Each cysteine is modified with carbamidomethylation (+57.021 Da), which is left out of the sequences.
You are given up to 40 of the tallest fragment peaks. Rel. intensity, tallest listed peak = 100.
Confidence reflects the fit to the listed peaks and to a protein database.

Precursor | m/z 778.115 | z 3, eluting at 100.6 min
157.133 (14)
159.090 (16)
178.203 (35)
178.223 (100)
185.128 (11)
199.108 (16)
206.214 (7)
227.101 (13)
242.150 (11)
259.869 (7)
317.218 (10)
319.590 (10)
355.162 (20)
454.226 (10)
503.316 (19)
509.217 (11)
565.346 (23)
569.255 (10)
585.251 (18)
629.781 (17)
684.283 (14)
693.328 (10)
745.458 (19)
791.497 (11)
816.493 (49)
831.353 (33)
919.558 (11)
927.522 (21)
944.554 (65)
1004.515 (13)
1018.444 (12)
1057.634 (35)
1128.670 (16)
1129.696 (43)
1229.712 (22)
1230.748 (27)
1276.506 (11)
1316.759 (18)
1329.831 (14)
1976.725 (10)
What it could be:
- AISAK[+114.0429]GM[+15.9949]TLVTPLQLLLFASK [good]
Modifications: a diglycine remnant of ubiquitin on K5 and oxidation on M7
Formula: C106H182N26O30S
Theoretical neutral mass: 2331.3236 Da
Explained intensity: 18%
Bond coverage: 6 of 20
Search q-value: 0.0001
From protein: ATP-dependent RNA helicase A (DHX9, Q08211)
Species: Homo sapiens
Precursor neutral mass: 2331.323 Da
Residues whose order the peaks leave open: A1-I2, S3-L9, P12-L13, L15-K21
Labelled peaks: 791.50 -> y_7, 919.56 -> y_8, 1129.70 -> y_10, 565.35 -> y_10^2, 1230.75 -> y_11, 1329.83 -> y_12, 185.13 -> b_2, 157.13 -> a_2

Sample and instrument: This one is from Homo sapiens. Recorded for this sample: strain: HEK293T; material: cells; genotype: mysterin RING finger mutant (H4014N) overexpression; extract: K-ε-GG ubiquitin remnant peptide enrichment. The sample was digested using trypsin. For these measurements the instrument was Orbitrap Fusion Lumos and fragmentation was done by HCD.